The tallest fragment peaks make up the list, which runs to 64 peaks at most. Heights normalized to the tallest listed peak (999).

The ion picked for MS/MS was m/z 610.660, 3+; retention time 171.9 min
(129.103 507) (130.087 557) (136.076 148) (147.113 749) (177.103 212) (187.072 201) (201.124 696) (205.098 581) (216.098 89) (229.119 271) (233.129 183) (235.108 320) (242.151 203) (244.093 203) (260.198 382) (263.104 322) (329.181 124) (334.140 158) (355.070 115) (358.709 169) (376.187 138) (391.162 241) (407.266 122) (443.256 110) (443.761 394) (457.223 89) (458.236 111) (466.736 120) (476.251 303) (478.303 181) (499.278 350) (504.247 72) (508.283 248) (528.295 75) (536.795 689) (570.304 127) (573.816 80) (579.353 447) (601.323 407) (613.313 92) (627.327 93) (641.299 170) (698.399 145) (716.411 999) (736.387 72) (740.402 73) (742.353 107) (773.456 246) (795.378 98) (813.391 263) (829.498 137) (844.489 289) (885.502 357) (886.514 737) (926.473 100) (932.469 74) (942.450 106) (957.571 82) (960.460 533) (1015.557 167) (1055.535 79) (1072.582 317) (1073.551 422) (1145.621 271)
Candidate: DILQSQPYPFILMHK
How sure: 0.90
Formula: C86H132N20O22S; Explained intensity: 23%; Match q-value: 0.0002; From protein: TLC domain-containing protein 2 (Tlcd2, Q8VC26)
Peak assignments:
(129.103 507)[y1-H2O] (130.087 557)[y1-NH3] (136.076 148)[Y immonium] (147.113 749)[y1] (177.103 212)[unassigned] (187.072 201)[unassigned] (201.124 696)[a2] (205.098 581)[unassigned] (216.098 89)[unassigned] (229.119 271)[b2] (233.129 183)[unassigned] (235.108 320)[unassigned] (242.151 203)[unassigned] (244.093 203)[unassigned] (260.198 382)[unassigned] (263.104 322)[unassigned] (329.181 124)[int(LQS)] (334.140 158)[unassigned] (355.070 115)[unassigned] (358.709 169)[unassigned] (376.187 138)[unassigned] (391.162 241)[unassigned] (407.266 122)[unassigned] (443.256 110)[y7++] (443.761 394)[unassigned] (457.223 89)[unassigned] (458.236 111)[unassigned] (466.736 120)[unassigned] (476.251 303)[unassigned] (478.303 181)[unassigned] (499.278 350)[unassigned] (504.247 72)[unassigned] (508.283 248)[unassigned] (528.295 75)[y4] (536.795 689)[unassigned] (570.304 127)[unassigned] (573.816 80)[unassigned] (579.353 447)[unassigned] (601.323 407)[unassigned] (613.313 92)[unassigned] (627.327 93)[unassigned] (641.299 170)[unassigned] (698.399 145)[unassigned] (716.411 999)[unassigned] (736.387 72)[unassigned] (740.402 73)[unassigned] (742.353 107)[unassigned] (773.456 246)[unassigned] (795.378 98)[unassigned] (813.391 263)[unassigned] (829.498 137)[unassigned] (844.489 289)[unassigned] (885.502 357)[y7] (886.514 737)[unassigned] (926.473 100)[unassigned] (932.469 74)[unassigned] (942.450 106)[unassigned] (957.571 82)[unassigned] (960.460 533)[unassigned] (1015.557 167)[unassigned] (1055.535 79)[unassigned] (1072.582 317)[unassigned] (1073.551 422)[unassigned] (1145.621 271)[y9]

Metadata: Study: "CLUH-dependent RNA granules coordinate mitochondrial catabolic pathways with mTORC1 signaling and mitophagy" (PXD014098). Biological source: Mus musculus. Sample conditions: material: primary hepatocytes; genotype: liver-specific Cluh knockout. Protein cleavage by trypsin. Spectra were recorded on Q Exactive using HCD fragmentation.